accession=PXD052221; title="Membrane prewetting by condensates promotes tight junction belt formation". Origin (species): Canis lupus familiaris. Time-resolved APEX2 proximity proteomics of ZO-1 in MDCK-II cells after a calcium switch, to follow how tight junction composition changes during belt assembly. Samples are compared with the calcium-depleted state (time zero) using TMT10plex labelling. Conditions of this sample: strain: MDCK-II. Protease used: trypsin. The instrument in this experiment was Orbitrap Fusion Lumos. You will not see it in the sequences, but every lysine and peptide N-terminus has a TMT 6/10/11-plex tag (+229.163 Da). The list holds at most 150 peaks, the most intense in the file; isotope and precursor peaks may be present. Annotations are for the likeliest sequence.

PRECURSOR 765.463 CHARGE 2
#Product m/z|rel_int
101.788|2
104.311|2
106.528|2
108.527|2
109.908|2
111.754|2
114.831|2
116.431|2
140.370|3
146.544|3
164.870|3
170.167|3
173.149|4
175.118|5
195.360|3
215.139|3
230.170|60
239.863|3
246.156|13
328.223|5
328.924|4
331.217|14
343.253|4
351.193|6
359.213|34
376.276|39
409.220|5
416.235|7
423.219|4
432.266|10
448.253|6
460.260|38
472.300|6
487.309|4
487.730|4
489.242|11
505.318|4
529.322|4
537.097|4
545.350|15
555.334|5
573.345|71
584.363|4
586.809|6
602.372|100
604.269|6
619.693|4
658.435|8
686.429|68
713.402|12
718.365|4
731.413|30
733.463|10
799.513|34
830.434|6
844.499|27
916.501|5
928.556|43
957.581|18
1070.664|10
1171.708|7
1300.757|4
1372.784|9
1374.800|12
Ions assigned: 215.139 [int(TL)] | 230.170 [cleaved tag] | 328.223 [int(TLI)] | 331.217 [a1+] | 359.213 [b1+] | 376.276 [y1+] | 432.266 [a2+] | 460.260 [b2+] | 487.309 [y2-H2O+] | 505.318 [y2+] | 545.350 [a3+] | 555.334 [b3-H2O+] | 573.345 [b3+] | 584.363 [y3-H2O+] | 602.372 [y3+] | 658.435 [a4+] | 686.429 [b4+] | 713.402 [y4-H2O+] | 731.413 [y4+] | 799.513 [b5+] | 844.499 [y5+] | 928.556 [b6+] | 957.581 [y6+] | 1070.664 [y7+] | 1171.708 [y8+]
Candidate: ETLIIEPEK
Conf.: very strong
PTMs: only the fixed ones; Chemical formula: C64[13C]8H122N12[15N]2O21; Protein: Protein phosphatase 1 regulatory subunit (PPP1R12A, A0A8P0T912); Order not shown by the fragments: none